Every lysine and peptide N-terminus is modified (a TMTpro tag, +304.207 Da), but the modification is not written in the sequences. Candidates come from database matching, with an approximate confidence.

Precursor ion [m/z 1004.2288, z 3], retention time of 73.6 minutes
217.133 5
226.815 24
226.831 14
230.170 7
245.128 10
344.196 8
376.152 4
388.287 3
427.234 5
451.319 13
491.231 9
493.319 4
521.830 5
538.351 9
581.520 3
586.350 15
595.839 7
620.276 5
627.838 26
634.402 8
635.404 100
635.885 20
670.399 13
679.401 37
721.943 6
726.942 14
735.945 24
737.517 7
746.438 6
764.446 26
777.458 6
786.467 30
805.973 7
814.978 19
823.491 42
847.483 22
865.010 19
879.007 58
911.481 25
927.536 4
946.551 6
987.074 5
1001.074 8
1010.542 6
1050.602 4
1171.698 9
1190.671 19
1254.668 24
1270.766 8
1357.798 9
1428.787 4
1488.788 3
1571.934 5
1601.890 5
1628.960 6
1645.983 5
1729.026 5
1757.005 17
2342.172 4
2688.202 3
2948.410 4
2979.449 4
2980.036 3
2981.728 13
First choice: KFTGEVSLTGQPFVM[Oxidation]EPSK (99%)
Calculated monoisotopic mass: 3009.6667 Da
Error: -0.7 ppm
Cleavages seen: 17 of 18
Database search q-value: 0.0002
Observed mass: 3009.665 Da
Residues whose order the peaks leave open: F2-T3
Fragment ions:
217.133 5 internal PF-CO
226.815 24 none
226.831 14 none
230.170 7 none
245.128 10 internal PF
344.196 8 internal PFV
376.152 4 internal VM[Oxidation]E
388.287 3 none
427.234 5 none
451.319 13 y1
491.231 9 internal PFVM[Oxidation]
493.319 4 b3++
521.830 5 b4++
538.351 9 y2
581.520 3 none
586.350 15 b5++
595.839 7 y8-CH4SO++
620.276 5 internal PFVM[Oxidation]E
627.838 26 y8++
634.402 8 none
635.404 100 y3
635.885 20 b6++
670.399 13 b7-H2O++
679.401 37 b7++
721.943 6 none
726.942 14 b8-H2O++
735.945 24 b8++
737.517 7 b1
746.438 6 y4-H2O
764.446 26 y4
777.458 6 b9-H2O++
786.467 30 b9++
805.973 7 b10-H2O++
814.978 19 b10++
823.491 42 none
847.483 22 y5-CH4SO
865.010 19 none
879.007 58 b11++
911.481 25 y5
927.536 4 b12++
946.551 6 y6-CH4SO
987.074 5 none
1001.074 8 b13++
1010.542 6 y6
1050.602 4 b14++
1171.698 9 b5
1190.671 19 y8-CH4SO
1254.668 24 y8
1270.766 8 b6
1357.798 9 b7
1428.787 4 none
1488.788 3 none
1571.934 5 b9
1601.890 5 none
1628.960 6 b10
1645.983 5 none
1729.026 5 none
1757.005 17 b11
2342.172 4 none
2688.202 3 none
2948.410 4 none
2979.449 4 none
2980.036 3 none
2981.728 13 none

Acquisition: The protease here was trypsin. Recorded on Orbitrap Fusion Lumos.